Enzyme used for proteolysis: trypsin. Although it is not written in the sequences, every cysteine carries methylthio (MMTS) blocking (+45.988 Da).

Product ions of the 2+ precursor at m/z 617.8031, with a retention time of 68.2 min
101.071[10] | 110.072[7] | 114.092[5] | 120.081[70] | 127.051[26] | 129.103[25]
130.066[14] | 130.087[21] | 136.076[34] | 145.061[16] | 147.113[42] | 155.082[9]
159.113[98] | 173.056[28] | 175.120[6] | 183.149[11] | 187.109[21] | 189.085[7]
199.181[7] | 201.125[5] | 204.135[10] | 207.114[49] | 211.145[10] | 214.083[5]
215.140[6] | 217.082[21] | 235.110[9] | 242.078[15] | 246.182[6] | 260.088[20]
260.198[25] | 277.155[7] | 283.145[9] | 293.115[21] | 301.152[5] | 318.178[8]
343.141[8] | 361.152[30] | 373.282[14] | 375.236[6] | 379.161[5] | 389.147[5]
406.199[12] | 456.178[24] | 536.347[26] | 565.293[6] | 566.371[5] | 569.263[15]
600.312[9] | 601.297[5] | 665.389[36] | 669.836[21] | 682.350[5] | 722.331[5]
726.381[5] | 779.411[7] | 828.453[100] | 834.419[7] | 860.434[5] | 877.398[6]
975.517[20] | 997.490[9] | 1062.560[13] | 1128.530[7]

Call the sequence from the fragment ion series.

With a charge of 2+, the precursor at m/z 617.8031 amounts to 1233.592 Da as a neutral molecule.

Starting from water plus a proton (19.018), the y series reads from the C-terminus:
y1 147.113: +128.095 = K
y2 260.198: +113.085 = L/I
y3 373.282: +113.084 = L/I
y4 536.347: +163.065 = Y
y5 665.389: +129.042 = E
y6 828.453: +163.064 = Y
y7 975.517: +147.064 = F
y8 1062.560: +87.043 = S
Spacing between the final y ion and MH+: 172.04 = possibly D + G (order not shown)

b series (read from the N-terminus; start 1.007, a proton):
b2 173.056: +172.049 = possibly D + G (order not shown)
b3 260.088: +87.032 = S

Partial sequence: <gap 172.049>SFYEYLLK. I and L are not distinguished.

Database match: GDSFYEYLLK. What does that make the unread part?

GD accounts for the 172.049 gap (calc. 172.048).
The whole peptide comes to 1233.592 Da, against 1233.592 measured.

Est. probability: 99%
Explained peaks: 120.081 (immonium F); 129.103 (y1-H2O+); 130.087 (y1-NH3+); 136.076 (immonium Y); 145.061 (a2+); 147.113 (y1+); 173.056 (b2+); 207.114 (int SF-CO); 235.110 (int SF); 242.078 (b3-H2O+); 260.088 (b3+); 260.198 (y2+); 277.155 (int YL); 293.115 (int YE); 373.282 (y3+); 389.147 (b4-H2O+); 406.199 (int EYL); 456.178 (int YEY); 536.347 (y4+); 569.263 (int YEYL); 665.389 (y5+); 828.453 (y6+); 975.517 (y7+); 1062.560 (y8+)